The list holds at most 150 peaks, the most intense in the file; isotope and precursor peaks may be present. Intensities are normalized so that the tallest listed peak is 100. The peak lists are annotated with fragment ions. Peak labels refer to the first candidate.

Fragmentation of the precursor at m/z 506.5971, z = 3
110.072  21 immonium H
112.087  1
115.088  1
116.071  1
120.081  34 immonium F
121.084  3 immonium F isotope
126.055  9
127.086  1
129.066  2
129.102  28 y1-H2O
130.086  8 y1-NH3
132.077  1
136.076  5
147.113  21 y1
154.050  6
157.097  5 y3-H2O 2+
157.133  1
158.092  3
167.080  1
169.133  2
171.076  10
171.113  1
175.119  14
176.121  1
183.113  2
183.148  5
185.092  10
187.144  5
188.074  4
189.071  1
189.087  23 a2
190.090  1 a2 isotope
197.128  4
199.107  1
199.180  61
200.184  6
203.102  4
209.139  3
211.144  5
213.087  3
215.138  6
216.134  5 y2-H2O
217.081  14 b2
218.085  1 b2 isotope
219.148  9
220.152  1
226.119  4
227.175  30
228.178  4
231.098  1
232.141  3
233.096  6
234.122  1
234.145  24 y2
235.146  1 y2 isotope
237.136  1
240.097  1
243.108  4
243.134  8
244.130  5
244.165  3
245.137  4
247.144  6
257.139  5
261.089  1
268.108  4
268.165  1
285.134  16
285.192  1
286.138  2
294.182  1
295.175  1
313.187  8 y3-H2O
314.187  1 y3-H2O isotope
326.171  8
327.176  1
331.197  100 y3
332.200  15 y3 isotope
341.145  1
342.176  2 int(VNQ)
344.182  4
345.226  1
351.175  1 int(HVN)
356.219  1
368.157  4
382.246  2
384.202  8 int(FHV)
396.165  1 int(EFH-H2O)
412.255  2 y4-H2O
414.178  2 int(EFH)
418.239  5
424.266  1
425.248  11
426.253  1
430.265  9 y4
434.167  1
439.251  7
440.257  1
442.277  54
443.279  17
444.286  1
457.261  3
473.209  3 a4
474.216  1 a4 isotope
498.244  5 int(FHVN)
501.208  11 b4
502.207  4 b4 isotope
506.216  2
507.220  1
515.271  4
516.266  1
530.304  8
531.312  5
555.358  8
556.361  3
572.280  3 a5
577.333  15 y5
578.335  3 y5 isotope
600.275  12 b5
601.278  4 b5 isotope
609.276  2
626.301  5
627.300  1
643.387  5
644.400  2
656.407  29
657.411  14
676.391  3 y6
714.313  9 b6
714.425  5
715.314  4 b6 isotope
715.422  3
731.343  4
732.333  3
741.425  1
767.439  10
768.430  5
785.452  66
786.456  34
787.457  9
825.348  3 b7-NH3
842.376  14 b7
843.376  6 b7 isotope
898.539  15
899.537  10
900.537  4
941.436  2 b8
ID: SEFHVNQVFVPSK (prob. 0.99)
PTMs: none
Precursor error: +1.3 ppm
Explained intensity: 39%
Bonds covered: 10 of 12
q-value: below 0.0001
Organism: Glycine max
Order taken from the database: S1-E2, F3-H4
Looks chimeric with: MEDDKLAALNQLR (3+), giving y1 175.12, b2 261.09, y4 530.30, y5 643.39, y6 714.43, y8 898.54

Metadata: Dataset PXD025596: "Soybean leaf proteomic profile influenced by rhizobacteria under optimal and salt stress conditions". The sample was obtained from Glycine max. Proteins were proteolysed with trypsin. Mass spectrometer used: Q Exactive HF.